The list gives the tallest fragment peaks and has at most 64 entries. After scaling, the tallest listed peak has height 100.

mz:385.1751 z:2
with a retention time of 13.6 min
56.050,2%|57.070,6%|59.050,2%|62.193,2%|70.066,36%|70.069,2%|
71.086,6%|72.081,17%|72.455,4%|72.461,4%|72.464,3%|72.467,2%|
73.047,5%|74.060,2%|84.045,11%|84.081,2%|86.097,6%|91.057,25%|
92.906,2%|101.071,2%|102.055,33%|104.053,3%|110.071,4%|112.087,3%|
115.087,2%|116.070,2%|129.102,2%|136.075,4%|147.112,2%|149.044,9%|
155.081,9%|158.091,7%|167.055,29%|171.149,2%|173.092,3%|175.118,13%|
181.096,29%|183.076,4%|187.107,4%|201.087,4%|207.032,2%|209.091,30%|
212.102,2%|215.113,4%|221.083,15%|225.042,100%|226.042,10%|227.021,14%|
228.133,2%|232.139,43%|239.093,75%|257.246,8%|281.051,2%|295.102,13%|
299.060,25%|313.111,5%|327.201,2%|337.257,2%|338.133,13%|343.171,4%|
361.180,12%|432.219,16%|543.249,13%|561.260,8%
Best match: [Gln->pyro-Glu]-QPEAEGR
Chance of being right: 0.99
Other candidates: -
Modified residues: cyclisation to pyroglutamate on the N-terminus | Molecular formula: C31H48N10O13 | Precursor mass error: -6.0 ppm | Matched intensity: 38% | Protein match: ATP synthase subunit c (atpE, A0A0K2GHY7) | Location: 29-35 | Stretches of unproven order: Q1-P2
Fragment annotation: 175.118 [y1 +R] | 232.139 [y2 +G] | 361.180 [y3 +E] | 432.219 [y4 +A] | 561.260 [y5 +E] | 209.091 [b2 +[Gln->pyro-Glu]-QP] | 338.133 [b3 +E] | 158.091 [y1-NH3] | 215.113 [y2-NH3] | 343.171 [y3-H2O] | 543.249 [y5-H2O] | 84.045 [a1] | 181.096 [a2] | 70.066 [Imm-P] | 101.071 [Imm-Q] | 102.055 [Imm-E] | 112.087 [Imm-R-NH3]

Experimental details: Source species: Nitrospira moscoviensis. Sample conditions: run type: fraction series; strain: M-1; genome: NZ_CP011801.1; material: cells; medium: NOB mineral salts medium with nitrite; setting: membrane bioreactor, steady state; extract: soluble protein fraction, high pH reversed-phase fractionated; fraction: high pH fraction 8. Protease: trypsin. Data were collected on Q Exactive.